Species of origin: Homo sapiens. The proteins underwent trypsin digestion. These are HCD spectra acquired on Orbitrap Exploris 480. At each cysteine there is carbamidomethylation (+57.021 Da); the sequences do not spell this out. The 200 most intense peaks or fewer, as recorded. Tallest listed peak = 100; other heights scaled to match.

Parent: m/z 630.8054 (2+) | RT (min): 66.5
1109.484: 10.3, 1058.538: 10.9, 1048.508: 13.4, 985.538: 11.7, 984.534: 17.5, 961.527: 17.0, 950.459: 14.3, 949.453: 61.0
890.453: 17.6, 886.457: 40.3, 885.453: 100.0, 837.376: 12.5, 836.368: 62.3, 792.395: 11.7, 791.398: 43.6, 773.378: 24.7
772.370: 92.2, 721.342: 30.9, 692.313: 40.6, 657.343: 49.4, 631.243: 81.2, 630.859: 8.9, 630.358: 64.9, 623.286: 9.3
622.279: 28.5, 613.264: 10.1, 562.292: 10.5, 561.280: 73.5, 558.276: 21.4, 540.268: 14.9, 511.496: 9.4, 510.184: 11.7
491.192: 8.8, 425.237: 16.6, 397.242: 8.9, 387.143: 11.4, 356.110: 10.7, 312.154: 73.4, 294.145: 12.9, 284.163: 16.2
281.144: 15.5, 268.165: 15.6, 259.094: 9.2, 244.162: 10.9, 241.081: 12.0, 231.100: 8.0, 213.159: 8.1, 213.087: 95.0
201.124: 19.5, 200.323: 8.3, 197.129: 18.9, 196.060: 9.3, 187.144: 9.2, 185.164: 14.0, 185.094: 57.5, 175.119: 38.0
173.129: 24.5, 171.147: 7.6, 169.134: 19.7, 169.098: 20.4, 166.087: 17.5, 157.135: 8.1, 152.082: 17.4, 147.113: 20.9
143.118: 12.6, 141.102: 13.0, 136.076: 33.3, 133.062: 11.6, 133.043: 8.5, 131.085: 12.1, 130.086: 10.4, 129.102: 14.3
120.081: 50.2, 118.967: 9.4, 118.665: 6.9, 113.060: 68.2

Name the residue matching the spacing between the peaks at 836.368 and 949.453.
Here the gap is 113.085, a match for leucine or isoleucine (L/I) with its residue mass of 113.084.

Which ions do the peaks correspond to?
y1 at 175.119, y4 at 622.279, y5 at 721.342, y6 at 836.368, y7 at 949.453, y8 at 1048.508, b2 at 213.087, b3 at 312.154, b4 at 425.237, b5 at 540.268, y4-CH4SO at 558.276, y5-CH4SO at 657.343, y6-CH4SO at 772.370, y7-CH4SO at 885.453, b3-H2O at 294.145, a2 at 185.094, a3 at 284.163, a4 at 397.242, y4 iso1 at 623.286, y6-CH4SO iso1 at 773.378, y6 iso1 at 837.376, y7-CH4SO iso1 at 886.457, y7 iso1 at 950.459

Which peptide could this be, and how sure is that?
DPVLDVWNM[+15.9949]R
Match probability: 99%

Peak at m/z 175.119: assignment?
The peak at m/z 175.119 belongs to y1, i.e. the last residue (R), charge 1+.

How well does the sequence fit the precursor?
The deviation from the calculated m/z of 630.8057 is -0.5 ppm.